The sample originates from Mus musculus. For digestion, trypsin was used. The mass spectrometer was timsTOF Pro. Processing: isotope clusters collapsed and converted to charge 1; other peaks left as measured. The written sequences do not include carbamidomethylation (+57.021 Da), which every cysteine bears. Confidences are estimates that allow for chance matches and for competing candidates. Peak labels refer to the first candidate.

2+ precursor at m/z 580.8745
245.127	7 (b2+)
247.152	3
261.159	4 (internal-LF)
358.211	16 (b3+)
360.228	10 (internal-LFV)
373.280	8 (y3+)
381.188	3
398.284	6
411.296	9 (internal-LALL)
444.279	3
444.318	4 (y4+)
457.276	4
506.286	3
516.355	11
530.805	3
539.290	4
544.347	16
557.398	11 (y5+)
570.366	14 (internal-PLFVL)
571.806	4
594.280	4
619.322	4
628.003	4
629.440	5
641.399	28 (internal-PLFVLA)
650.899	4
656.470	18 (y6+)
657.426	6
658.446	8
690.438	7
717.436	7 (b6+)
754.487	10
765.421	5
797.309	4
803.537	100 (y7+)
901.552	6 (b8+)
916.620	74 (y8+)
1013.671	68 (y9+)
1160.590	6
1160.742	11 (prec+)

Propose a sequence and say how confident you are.
FPLFVLALLK - 99%

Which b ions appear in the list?
b2, b3, b6 and b8.

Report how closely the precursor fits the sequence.
Since the calculated m/z is 580.8757, the error works out to -2.1 ppm.

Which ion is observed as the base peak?
m/z 803.537, ion y7+, the last 7 residues (FVLALLK), charge 1+.

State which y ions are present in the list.
y3, y4, y5, y6, y7, y8 and y9.